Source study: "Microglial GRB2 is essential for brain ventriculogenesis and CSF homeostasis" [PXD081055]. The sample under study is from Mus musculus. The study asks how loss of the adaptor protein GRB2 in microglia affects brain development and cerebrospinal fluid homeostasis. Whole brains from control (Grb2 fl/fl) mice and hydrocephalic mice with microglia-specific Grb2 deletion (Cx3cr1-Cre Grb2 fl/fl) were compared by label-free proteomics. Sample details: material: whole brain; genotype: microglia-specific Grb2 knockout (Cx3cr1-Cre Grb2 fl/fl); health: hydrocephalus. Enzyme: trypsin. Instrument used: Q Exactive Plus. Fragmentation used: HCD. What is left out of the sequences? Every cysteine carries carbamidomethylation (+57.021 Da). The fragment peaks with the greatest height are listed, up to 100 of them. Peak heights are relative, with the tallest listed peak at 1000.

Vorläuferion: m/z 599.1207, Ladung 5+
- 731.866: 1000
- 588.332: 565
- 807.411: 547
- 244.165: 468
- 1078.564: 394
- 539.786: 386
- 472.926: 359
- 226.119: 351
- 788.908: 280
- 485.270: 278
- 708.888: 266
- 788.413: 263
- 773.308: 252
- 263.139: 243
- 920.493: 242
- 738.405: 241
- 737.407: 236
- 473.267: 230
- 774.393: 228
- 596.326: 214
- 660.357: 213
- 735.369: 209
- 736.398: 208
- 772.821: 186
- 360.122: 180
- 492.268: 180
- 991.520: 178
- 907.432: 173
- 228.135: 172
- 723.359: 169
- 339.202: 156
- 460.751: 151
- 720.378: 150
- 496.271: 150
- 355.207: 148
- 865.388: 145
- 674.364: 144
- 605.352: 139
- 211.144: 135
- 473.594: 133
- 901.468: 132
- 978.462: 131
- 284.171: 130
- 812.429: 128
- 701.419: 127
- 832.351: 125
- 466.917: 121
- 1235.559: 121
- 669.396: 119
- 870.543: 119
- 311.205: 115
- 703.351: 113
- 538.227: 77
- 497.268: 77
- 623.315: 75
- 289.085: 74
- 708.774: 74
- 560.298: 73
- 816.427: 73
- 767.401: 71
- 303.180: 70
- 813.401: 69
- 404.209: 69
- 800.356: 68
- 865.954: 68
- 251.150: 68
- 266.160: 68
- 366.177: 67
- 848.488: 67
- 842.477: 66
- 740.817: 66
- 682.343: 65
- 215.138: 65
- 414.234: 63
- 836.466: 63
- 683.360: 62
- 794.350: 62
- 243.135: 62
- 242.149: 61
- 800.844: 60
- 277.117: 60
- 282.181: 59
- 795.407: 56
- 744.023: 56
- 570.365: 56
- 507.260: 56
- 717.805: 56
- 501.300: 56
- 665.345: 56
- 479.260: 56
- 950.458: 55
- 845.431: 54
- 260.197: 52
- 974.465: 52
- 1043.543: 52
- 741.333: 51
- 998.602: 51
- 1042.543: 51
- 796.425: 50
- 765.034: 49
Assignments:
  284.17 y2 +HK
  355.21 y3 +A
  492.27 y4 +H
  605.35 y5 +L
  303.18 y5(2+)
  720.38 y6 +D
  807.41 y7 +S
  404.21 y7(2+)
  920.49 y8 +L
  460.75 y8(2+)
  991.52 y9 +A
  496.27 y9(2+)
  1078.56 y10 +S
  539.79 y10(2+)
  596.33 y11(2+) +L
  660.36 y13(2+) +GA
  708.89 y14(2+) +P
  472.93 y14(3+)
  414.23 b4
  485.27 b5 +A
  243.14 b5(2+)
  669.40 b7 +LA
  560.30 b12(2+)
  674.36 b14(2+) +LD
  731.87 b15(2+) +D
  788.41 b16(2+) +L
  266.16 y2-18
  588.33 y5-17
  703.35 y6-17
  211.14 b2-17
  282.18 b3-17
  836.47 b9-18
  665.35 b14-18(2+)
  723.36 b15-17(2+)
  226.12 internal PGA
  242.15 internal GAL
  251.15 internal HL
  339.20 internal LPGA
  366.18 internal HLD
  497.27 internal PGALSA
  788.91 b16(2+) isotope
Match: KVADALANAAGHLDDLPGALSALSDLHAHK
Posterior probability: 99%
Also possible: none in contention
Theoretical neutral mass: 2990.5574 Da | Intensity explained: 56% | Bonds covered: 18 of 29 | Order not fixed by the main ion series: K1-D4, L6-A7, N8-H12, L13-D14, G18-A19, H29-K30